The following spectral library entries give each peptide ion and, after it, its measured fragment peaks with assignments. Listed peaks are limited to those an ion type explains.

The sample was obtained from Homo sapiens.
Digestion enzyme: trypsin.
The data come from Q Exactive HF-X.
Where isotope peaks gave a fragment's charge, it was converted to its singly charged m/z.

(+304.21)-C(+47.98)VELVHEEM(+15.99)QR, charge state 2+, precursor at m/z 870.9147
peak_mz=110.072; y=7; ann=imm. H
peak_mz=158.092; y=3; ann=y1-NH3
peak_mz=175.119; y=19; ann=y1
peak_mz=286.151; y=5; ann=y2-NH3
peak_mz=303.177; y=10; ann=y2
peak_mz=305.214; y=34; ann=intact tag
peak_mz=386.214; y=20; ann=y3-CH4SO
peak_mz=396.151; y=4; ann=internal HEE
peak_mz=450.213; y=8; ann=y3
peak_mz=456.208; y=68; ann=b1
peak_mz=479.260; y=3; ann=internal ELVH
peak_mz=515.257; y=25; ann=y4-CH4SO
peak_mz=527.282; y=12; ann=a2
peak_mz=555.277; y=49; ann=b2
peak_mz=579.256; y=10; ann=y4
peak_mz=644.300; y=22; ann=y5-CH4SO
peak_mz=684.320; y=46; ann=b3
peak_mz=708.298; y=11; ann=y5
peak_mz=781.359; y=100; ann=y6-CH4SO
peak_mz=797.404; y=6; ann=b4
peak_mz=827.346; y=3; ann=y6-H2O
peak_mz=828.331; y=3; ann=y6-NH3
peak_mz=845.357; y=38; ann=y6
peak_mz=880.427; y=71; ann=y7-CH4SO
peak_mz=944.425; y=23; ann=y7
peak_mz=993.511; y=60; ann=y8-CH4SO
peak_mz=1057.510; y=14; ann=y8
peak_mz=1122.553; y=100; ann=y9-CH4SO
peak_mz=1168.539; y=5; ann=y9-H2O
peak_mz=1186.550; y=22; ann=y9
peak_mz=1221.622; y=78; ann=y10-CH4SO
peak_mz=1267.608; y=3; ann=y10-H2O
peak_mz=1285.621; y=16; ann=y10
ID confidence: very likely

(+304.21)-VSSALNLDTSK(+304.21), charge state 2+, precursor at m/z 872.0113
peak_mz=246.108; y=2; ann=internal SSA
peak_mz=305.214; y=50; ann=intact tag
peak_mz=376.288; y=47; ann=a1
peak_mz=404.283; y=100; ann=b1
peak_mz=451.320; y=54; ann=y1
peak_mz=463.320; y=2; ann=a2
peak_mz=473.305; y=4; ann=b2-H2O
peak_mz=491.315; y=29; ann=b2
peak_mz=538.353; y=35; ann=y2
peak_mz=550.353; y=5; ann=a3
peak_mz=560.342; y=14; ann=b3-H2O
peak_mz=578.347; y=32; ann=b3
peak_mz=621.390; y=16; ann=y3-H2O
peak_mz=631.375; y=4; ann=b4-H2O
peak_mz=639.401; y=69; ann=y3
peak_mz=649.385; y=24; ann=b4
peak_mz=734.475; y=3; ann=a5
peak_mz=754.429; y=14; ann=y4
peak_mz=762.469; y=14; ann=b5
peak_mz=867.512; y=6; ann=y5
peak_mz=876.514; y=13; ann=b6
peak_mz=981.555; y=7; ann=y6
peak_mz=989.596; y=4; ann=b7
ID confidence: near certain

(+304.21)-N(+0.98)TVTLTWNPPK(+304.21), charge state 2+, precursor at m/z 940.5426
peak_mz=159.092; y=6; ann=imm. W
peak_mz=212.103; y=1; ann=internal NP
peak_mz=288.134; y=1; ann=internal TW
peak_mz=301.129; y=1; ann=internal WN
peak_mz=305.214; y=18; ann=intact tag
peak_mz=420.242; y=54; ann=b1
peak_mz=451.321; y=41; ann=y1
peak_mz=521.291; y=9; ann=b2
peak_mz=548.374; y=28; ann=y2
peak_mz=592.363; y=2; ann=a3
peak_mz=602.346; y=1; ann=b3-H2O
peak_mz=620.358; y=8; ann=b3
peak_mz=627.417; y=6; ann=y3-H2O
peak_mz=645.427; y=100; ann=y3
peak_mz=693.411; y=2; ann=a4
peak_mz=703.395; y=5; ann=b4-H2O
peak_mz=721.406; y=11; ann=b4
peak_mz=742.442; y=3; ann=y4-NH3
peak_mz=759.470; y=11; ann=y4
peak_mz=806.495; y=3; ann=a5
peak_mz=816.482; y=5; ann=b5-H2O
peak_mz=834.491; y=13; ann=b5
peak_mz=907.544; y=2; ann=a6
peak_mz=917.529; y=13; ann=b6-H2O
peak_mz=935.539; y=15; ann=b6
peak_mz=945.548; y=2; ann=y5
peak_mz=1046.599; y=2; ann=y6
peak_mz=1093.623; y=3; ann=a7
peak_mz=1103.606; y=4; ann=b7-H2O
peak_mz=1121.617; y=4; ann=b7
peak_mz=1207.665; y=3; ann=a8
peak_mz=1217.643; y=3; ann=b8-H2O
peak_mz=1235.660; y=16; ann=b8
ID confidence: near certain

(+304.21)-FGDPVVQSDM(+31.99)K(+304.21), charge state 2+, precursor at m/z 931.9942
peak_mz=120.081; y=2; ann=imm. F
peak_mz=169.134; y=3; ann=internal PV-CO
peak_mz=197.129; y=4; ann=internal PV
peak_mz=228.135; y=1; ann=internal VQ
peak_mz=270.109; y=1; ann=internal GDP
peak_mz=296.197; y=2; ann=internal PVV
peak_mz=305.214; y=21; ann=intact tag
peak_mz=369.177; y=1; ann=internal GDPV
peak_mz=424.257; y=2; ann=internal PVVQ
peak_mz=424.288; y=10; ann=a1
peak_mz=451.320; y=19; ann=y1
peak_mz=452.283; y=19; ann=b1
peak_mz=509.305; y=7; ann=b2
peak_mz=614.351; y=21; ann=y2
peak_mz=624.332; y=100; ann=b3
peak_mz=626.315; y=2; ann=internal PVVQSD
peak_mz=721.385; y=5; ann=b4
peak_mz=729.379; y=9; ann=y3
peak_mz=792.459; y=8; ann=a5
peak_mz=798.398; y=1; ann=y4-H2O
peak_mz=816.411; y=22; ann=y4
peak_mz=820.454; y=21; ann=b5
peak_mz=891.526; y=3; ann=a6
peak_mz=919.522; y=14; ann=b6
peak_mz=922.994; y=1; ann=parent-H2O++
peak_mz=926.457; y=3; ann=y5-H2O
peak_mz=927.442; y=7; ann=y5-NH3
peak_mz=944.469; y=19; ann=y5
peak_mz=1043.538; y=18; ann=y6
peak_mz=1047.580; y=6; ann=b7
peak_mz=1134.614; y=1; ann=b8
peak_mz=1142.607; y=2; ann=y7
peak_mz=1221.652; y=2; ann=y8-H2O
peak_mz=1222.637; y=3; ann=y8-NH3
peak_mz=1239.658; y=46; ann=y8
peak_mz=1249.642; y=5; ann=b9
peak_mz=1354.685; y=3; ann=y9
peak_mz=1411.708; y=6; ann=y10
peak_mz=1862.979; y=21; ann=parent
ID confidence: very likely

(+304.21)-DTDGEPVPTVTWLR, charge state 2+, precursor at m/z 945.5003
peak_mz=112.087; y=4; ann=imm. R-NH3
peak_mz=157.109; y=3; ann=y1-H2O
peak_mz=158.092; y=5; ann=y1-NH3
peak_mz=159.092; y=8; ann=imm. W
peak_mz=175.119; y=41; ann=y1
peak_mz=271.175; y=6; ann=y2-NH3
peak_mz=280.166; y=5; ann=internal VPT-H2O
peak_mz=288.203; y=6; ann=y2
peak_mz=298.176; y=6; ann=internal VPT
peak_mz=305.214; y=27; ann=intact tag
peak_mz=399.224; y=4; ann=internal PTVT
peak_mz=420.242; y=27; ann=b1
peak_mz=457.256; y=3; ann=y3-NH3
peak_mz=474.282; y=4; ann=y3
peak_mz=521.290; y=3; ann=b2
peak_mz=575.332; y=7; ann=y4
peak_mz=636.317; y=25; ann=b3
peak_mz=674.401; y=4; ann=y5
peak_mz=693.338; y=7; ann=b4
peak_mz=794.385; y=9; ann=a5
peak_mz=804.372; y=3; ann=b5-H2O
peak_mz=822.381; y=32; ann=b5
peak_mz=855.474; y=6; ann=y7-NH3
peak_mz=872.500; y=25; ann=y7
peak_mz=919.435; y=5; ann=b6
peak_mz=990.512; y=7; ann=a7
peak_mz=1000.489; y=3; ann=b7-H2O
peak_mz=1018.503; y=32; ann=b7
peak_mz=1068.623; y=67; ann=y9
peak_mz=1197.665; y=3; ann=y10
peak_mz=1236.673; y=5; ann=y11-H2O
peak_mz=1254.686; y=94; ann=y11
peak_mz=1369.710; y=8; ann=y12
peak_mz=1452.744; y=4; ann=y13-H2O
peak_mz=1470.761; y=38; ann=y13
peak_mz=1889.994; y=100; ann=parent
ID confidence: near certain

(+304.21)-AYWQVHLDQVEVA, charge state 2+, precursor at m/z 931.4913
peak_mz=110.072; y=100; ann=imm. H
peak_mz=136.076; y=3; ann=imm. Y
peak_mz=159.092; y=10; ann=imm. W
peak_mz=201.124; y=4; ann=internal LD-CO
peak_mz=209.140; y=5; ann=internal VH-CO
peak_mz=223.155; y=7; ann=internal HL-CO
peak_mz=229.118; y=7; ann=internal LD
peak_mz=237.135; y=5; ann=internal VH
peak_mz=244.093; y=7; ann=internal DQ
peak_mz=251.150; y=13; ann=internal HL
peak_mz=305.214; y=20; ann=intact tag
peak_mz=315.144; y=4; ann=internal WQ
peak_mz=348.256; y=5; ann=a1
peak_mz=357.177; y=9; ann=internal LDQ
peak_mz=366.177; y=15; ann=internal HLD
peak_mz=376.251; y=18; ann=b1
peak_mz=465.244; y=7; ann=internal VHLD
peak_mz=494.237; y=9; ann=internal HLDQ
peak_mz=511.322; y=3; ann=a2
peak_mz=539.316; y=29; ann=b2
peak_mz=697.401; y=7; ann=a3
peak_mz=725.395; y=35; ann=b3
peak_mz=825.459; y=6; ann=a4
peak_mz=853.454; y=88; ann=b4
peak_mz=924.524; y=9; ann=a5
peak_mz=952.522; y=89; ann=b5
peak_mz=1061.587; y=20; ann=a6
peak_mz=1089.582; y=55; ann=b6
peak_mz=1174.671; y=4; ann=a7
peak_mz=1202.665; y=15; ann=b7
peak_mz=1317.692; y=66; ann=b8
peak_mz=1417.755; y=14; ann=a9
peak_mz=1445.751; y=41; ann=b9
peak_mz=1516.826; y=7; ann=a10
peak_mz=1544.820; y=13; ann=b10
peak_mz=1673.863; y=11; ann=b11
ID confidence: near certain